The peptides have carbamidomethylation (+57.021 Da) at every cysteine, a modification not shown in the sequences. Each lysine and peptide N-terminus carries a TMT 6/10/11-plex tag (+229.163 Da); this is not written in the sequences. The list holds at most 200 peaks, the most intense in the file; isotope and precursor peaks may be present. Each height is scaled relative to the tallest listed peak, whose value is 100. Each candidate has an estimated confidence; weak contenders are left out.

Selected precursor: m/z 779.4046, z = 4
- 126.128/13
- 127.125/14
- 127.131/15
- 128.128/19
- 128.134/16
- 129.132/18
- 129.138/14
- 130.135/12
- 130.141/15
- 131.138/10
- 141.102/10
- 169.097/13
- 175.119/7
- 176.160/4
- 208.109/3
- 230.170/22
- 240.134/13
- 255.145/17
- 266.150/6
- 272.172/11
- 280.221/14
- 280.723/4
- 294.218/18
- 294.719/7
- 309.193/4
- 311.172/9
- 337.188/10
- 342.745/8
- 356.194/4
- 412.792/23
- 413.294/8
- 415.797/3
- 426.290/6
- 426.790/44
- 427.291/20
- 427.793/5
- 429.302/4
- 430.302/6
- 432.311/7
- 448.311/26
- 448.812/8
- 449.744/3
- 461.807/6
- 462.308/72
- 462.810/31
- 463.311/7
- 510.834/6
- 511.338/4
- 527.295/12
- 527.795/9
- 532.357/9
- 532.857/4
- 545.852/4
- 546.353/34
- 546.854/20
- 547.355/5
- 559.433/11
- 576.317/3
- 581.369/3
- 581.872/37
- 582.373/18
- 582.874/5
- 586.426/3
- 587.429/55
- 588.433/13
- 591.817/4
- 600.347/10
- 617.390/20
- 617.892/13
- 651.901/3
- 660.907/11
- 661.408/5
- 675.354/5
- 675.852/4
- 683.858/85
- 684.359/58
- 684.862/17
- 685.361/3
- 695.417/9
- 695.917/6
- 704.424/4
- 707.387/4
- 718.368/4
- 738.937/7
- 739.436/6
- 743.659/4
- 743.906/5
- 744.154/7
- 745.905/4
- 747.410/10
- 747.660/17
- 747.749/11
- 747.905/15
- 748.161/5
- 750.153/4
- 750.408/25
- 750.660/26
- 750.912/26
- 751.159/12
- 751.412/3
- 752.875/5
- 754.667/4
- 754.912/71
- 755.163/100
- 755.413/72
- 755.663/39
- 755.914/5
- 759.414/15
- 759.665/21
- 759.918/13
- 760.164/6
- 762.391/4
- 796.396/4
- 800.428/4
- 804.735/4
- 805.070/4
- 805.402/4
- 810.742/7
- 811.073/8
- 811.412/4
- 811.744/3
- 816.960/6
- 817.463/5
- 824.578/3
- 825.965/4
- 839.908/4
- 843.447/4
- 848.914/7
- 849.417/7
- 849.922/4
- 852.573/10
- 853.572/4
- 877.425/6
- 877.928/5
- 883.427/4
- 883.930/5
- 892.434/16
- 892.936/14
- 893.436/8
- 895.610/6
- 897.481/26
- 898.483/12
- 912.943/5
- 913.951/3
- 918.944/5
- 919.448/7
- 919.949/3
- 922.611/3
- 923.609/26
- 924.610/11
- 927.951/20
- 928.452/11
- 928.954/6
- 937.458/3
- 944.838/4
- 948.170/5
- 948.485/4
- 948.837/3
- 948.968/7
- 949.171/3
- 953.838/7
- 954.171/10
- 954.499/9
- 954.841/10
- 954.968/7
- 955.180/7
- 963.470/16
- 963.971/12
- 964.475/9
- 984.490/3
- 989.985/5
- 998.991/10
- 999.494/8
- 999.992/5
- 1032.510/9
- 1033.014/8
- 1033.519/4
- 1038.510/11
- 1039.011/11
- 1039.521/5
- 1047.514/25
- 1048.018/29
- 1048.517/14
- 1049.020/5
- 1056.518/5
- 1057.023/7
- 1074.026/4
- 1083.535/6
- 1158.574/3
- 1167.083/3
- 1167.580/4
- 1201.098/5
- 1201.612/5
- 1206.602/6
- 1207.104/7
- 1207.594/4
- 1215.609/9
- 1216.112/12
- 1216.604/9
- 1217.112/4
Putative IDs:
1. KPPAAPAAASSSSS(+79.97)PSERPAEQVTPR (high, 85%)
2. KPPAAPAAASSS(+79.97)SSPSERPAEQVTPR (very low, 5%)
Same sequence; the site is what is uncertain.
Formula: C124[13C]8H219N36[15N]2O46P
From protein: Centromere protein U (Cenpu, Q4V8G7)
Taxon: Rattus norvegicus
Observed mass: 3113.589 Da
Assignments for the leading candidate: 175.12 y1; 272.17 y2; 600.35 y5; 800.43 y7; 897.48 y8; 527.30 y9(2+); 591.82 y10(2+); 683.86 y12(2+); 587.43 b1; 294.22 b1(2+); 342.75 b2(2+); 852.57 b4; 426.79 b4(2+); 923.61 b5; 462.31 b5(2+); 510.83 b6(2+); 546.35 b7(2+); 581.87 b8(2+); 617.39 b9(2+); 660.91 b10(2+); 704.42 b11(2+); 948.49 b24(3+); 255.15 y2-NH3; 356.19 y3-NH3; 718.37 y13-H3PO4(2+); 848.91 y16-H3PO4(2+); 892.43 y17-H3PO4(2+); 927.95 y18-H3PO4(2+); 963.47 y19-H3PO4(2+); 998.99 y20-H3PO4(2+); 1047.51 y21-H3PO4(2+); 1167.08 y24-H3PO4(2+); 1215.61 y25-H3PO4(2+); 651.90 b10-H2O(2+); 695.42 b11-H2O(2+); 738.94 b12-H2O(2+); 825.97 b14-H3PO4(2+); 559.43 a1; 824.58 a4; 895.61 a5; 754.91 p-H3PO4(4+); 141.10 internal PA-CO; 169.10 internal PA; 240.13 internal PAA; 266.15 internal PPA; 311.17 internal AAPA; 337.19 internal PPAA; 230.17 intact tag; 126.13 reporter; 127.13 reporter; 127.13 reporter; 128.13 reporter; 128.13 reporter; 129.13 reporter; 129.14 reporter; 130.14 reporter; 130.14 reporter; 131.14 reporter; 294.72 b1(2+) iso1; 427.29 b4(2+) iso1; 427.79 b4(2+) iso2; 462.81 b5(2+) iso1; 463.31 b5(2+) iso2; 511.34 b6(2+) iso1; 527.80 y9(2+) iso1; 546.85 b7(2+) iso1; 547.36 b7(2+) iso2; 582.37 b8(2+) iso1; 582.87 b8(2+) iso2; 588.43 b1 iso1; 617.89 b9(2+) iso1; 661.41 b10(2+) iso1; 684.36 y12(2+) iso1; 684.86 y12(2+) iso2; 685.36 y12(2+) iso3; 695.92 b11-H2O(2+) iso1; 739.44 b12-H2O(2+) iso1; 755.16 p-H3PO4(4+) iso1; 755.41 p-H3PO4(4+) iso2; 755.66 p-H3PO4(4+) iso3; 849.42 y16-H3PO4(2+) iso1; 849.92 y16-H3PO4(2+) iso2; 853.57 b4 iso1; 892.94 y17-H3PO4(2+) iso1; 893.44 y17-H3PO4(2+) iso2; 898.48 y8 iso1; 924.61 b5 iso1; 928.45 y18-H3PO4(2+) iso1; 928.95 y18-H3PO4(2+) iso2; 963.97 y19-H3PO4(2+) iso1; 964.48 y19-H3PO4(2+) iso2; 999.49 y20-H3PO4(2+) iso1; 999.99 y20-H3PO4(2+) iso2; 1048.02 y21-H3PO4(2+) iso1; 1048.52 y21-H3PO4(2+) iso2; 1049.02 y21-H3PO4(2+) iso3; 1167.58 y24-H3PO4(2+) iso1; 1216.11 y25-H3PO4(2+) iso1; 1216.60 y25-H3PO4(2+) iso2; 1217.11 y25-H3PO4(2+) iso3

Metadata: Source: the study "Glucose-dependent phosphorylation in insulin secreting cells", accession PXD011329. The sample was prepared from Rattus norvegicus. Protein digestion was performed with trypsin. Acquired on LTQ Orbitrap Elite.